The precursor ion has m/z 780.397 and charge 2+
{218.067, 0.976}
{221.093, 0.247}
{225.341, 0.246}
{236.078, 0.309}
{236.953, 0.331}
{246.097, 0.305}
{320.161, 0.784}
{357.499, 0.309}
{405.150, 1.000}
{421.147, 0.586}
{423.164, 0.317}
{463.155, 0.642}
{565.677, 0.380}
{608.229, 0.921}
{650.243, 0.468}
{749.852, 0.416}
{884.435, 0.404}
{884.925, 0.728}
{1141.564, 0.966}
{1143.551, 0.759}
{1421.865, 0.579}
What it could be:
  YGVVGTGYFGAELAR (0.60)
Neutral mass: 1558.779 Da
Matched peaks:
221.093	b2
320.161	b3
1141.564	y11

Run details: This sample is of Salmonella enterica subsp. enterica serovar Typhimurium str. 14028S origin. Late-log cells lysed in 9.3 M urea; DTT reduction, iodoacetamide alkylation, LysC/trypsin digestion; nano-LC on PepMap C18 (50 cm, 180 min gradient) with Q Exactive Plus, data-dependent MS/MS, label-free quantification. Peptides were generated by digestion with trypsin.